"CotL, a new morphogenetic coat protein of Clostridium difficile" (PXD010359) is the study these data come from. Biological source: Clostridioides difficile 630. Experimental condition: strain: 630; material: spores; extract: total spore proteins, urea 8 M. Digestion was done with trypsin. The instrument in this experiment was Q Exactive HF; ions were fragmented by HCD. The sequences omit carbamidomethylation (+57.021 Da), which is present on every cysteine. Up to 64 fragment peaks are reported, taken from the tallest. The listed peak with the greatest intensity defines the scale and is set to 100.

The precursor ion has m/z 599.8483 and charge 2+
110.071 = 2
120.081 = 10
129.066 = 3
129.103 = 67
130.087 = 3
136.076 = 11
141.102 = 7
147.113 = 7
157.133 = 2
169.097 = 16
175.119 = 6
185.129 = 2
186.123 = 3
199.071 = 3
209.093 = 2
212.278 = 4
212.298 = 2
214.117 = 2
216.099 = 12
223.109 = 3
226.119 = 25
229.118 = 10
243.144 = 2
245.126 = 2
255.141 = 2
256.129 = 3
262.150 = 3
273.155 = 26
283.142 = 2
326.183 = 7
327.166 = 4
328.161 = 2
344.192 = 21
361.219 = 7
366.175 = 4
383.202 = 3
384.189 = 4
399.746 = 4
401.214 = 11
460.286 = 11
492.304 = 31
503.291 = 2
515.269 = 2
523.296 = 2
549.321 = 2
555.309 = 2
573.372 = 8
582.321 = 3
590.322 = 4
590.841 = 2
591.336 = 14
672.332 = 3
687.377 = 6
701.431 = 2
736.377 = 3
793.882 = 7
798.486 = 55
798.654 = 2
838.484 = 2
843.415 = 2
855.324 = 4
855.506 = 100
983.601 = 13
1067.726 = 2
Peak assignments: 175.119 (y1) | 262.150 (y2) | 361.219 (y3) | 460.286 (y4) | 573.372 (y5) | 701.431 (y6) | 798.486 (y7) | 399.746 (y7++) | 855.506 (y8) | 983.601 (y9) | 492.304 (y9++) | 549.321 (y10++) | 216.099 (b2) | 344.192 (b3) | 401.214 (b4) | 838.484 (b8) | 245.126 (y2-NH3) | 199.071 (b2-NH3) | 326.183 (b3-H2O) | 327.166 (b3-NH3) | 383.202 (b4-H2O) | 384.189 (b4-NH3) | 590.841 (parent-H2O++) | 591.336 (parent-NH3++) | 186.123 (int. KG) | 226.119 (int. PQ) | 243.144 (int. NK) | 283.142 (int. GPQ)
Sequence: TNKGPQIVVSR, probability 0.99
Modified residues: none | Formula: C51H91N17O16 | Monoisotopic mass: 1197.6830 Da | Precursor mass error: -0.8 ppm | Explained intensity: 60% | Source protein: Transcription termination/antitermination protein NusA (nusA, Q18BH2) | Location: 190-200 | Observed mass: 1197.682 Da | Order not fixed by the main ion series: none